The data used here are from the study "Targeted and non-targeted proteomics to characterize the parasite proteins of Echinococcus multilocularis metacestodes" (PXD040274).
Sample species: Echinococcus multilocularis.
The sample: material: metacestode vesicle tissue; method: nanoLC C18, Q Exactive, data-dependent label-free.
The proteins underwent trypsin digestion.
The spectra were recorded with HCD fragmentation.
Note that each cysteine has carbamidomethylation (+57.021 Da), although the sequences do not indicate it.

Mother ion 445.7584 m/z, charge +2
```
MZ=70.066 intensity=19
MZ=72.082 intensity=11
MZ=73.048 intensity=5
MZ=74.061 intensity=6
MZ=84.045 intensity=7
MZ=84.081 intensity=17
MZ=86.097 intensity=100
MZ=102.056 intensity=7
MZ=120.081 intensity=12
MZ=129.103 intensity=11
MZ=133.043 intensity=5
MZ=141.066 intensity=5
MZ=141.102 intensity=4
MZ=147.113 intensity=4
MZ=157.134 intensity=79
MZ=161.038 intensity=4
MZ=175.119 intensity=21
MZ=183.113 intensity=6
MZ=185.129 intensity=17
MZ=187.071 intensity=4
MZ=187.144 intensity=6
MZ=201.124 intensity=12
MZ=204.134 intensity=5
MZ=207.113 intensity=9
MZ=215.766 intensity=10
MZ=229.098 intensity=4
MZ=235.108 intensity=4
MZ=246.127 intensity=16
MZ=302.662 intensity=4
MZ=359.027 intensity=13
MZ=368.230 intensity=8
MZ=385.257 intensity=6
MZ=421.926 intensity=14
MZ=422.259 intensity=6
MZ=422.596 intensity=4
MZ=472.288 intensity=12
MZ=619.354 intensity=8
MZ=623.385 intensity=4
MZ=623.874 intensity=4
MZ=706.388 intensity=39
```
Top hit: AISFSPLR
Confidence in the match: secure
Competing matches: none close
PTMs: none; Monoisotopic mass: 889.5022 Da; Matched intensity: 66%; Bond coverage: 5 of 7; Protein: N-acyl-aliphatic-L-amino acid amidohydrolase (A0A068YAC3); Species: Echinococcus multilocularis; Observed mass: 889.502 Da; Order taken from the database: A1-I2, P6-L7
Peak annotations:
ion	m/z
imm(P)	70.066
imm(L/I)	86.097
imm(F)	120.081
a2+	157.134
y1+	175.119
internal IS-H2O	183.113
b2+	185.129
internal IS	201.124
internal SF-CO	207.113
internal SF	235.108
y3-NH3+	368.230
y3+	385.257
y4+	472.288
y5+	619.354
y6+	706.388